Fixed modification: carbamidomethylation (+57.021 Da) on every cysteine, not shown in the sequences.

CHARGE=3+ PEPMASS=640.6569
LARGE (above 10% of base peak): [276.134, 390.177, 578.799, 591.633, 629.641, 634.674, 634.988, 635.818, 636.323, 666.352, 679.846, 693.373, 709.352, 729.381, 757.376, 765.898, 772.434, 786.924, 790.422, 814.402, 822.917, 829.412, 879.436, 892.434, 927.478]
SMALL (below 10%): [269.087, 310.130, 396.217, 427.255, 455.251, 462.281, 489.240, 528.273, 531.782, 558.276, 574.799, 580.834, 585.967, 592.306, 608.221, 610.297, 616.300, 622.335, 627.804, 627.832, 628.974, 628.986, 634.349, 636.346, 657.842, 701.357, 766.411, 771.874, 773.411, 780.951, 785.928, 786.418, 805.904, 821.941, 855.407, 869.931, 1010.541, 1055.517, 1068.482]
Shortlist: {"FQNIFNTQHPAFDGKR": 0.99}
Modifications: none; Chemical formula: C87H126N26O24; Theoretical neutral mass: 1918.9438 Da; Precursor error: +2.6 ppm; Backbone bonds with an ion: 11 of 15; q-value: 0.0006; Observed mass: 1918.949 Da
Peak annotations: b2 = 276.134 | b3 = 390.177 | y9(2+) = 528.273 | y10(2+) = 578.799 | y15(3+) = 591.633 | y5 = 622.335 | y11(2+) = 635.818 | y11(2+) iso1 = 636.323 | y6 = 693.373 | y12(2+) = 709.352 | y13-17(2+) = 757.376 | y13(2+) = 765.898 | y7 = 790.422 | y14-17(2+) = 814.402 | y14(2+) = 822.917 | y8 = 927.478

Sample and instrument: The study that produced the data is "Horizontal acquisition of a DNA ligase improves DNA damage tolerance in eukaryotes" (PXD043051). Sampled organism(s): Adineta vaga. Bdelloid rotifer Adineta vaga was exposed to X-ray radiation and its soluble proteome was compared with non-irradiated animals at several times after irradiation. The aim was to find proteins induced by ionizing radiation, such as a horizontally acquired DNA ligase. Experimental condition: material: whole animal soluble protein extract. Digested with trypsin. The spectra were recorded on timsTOF Pro.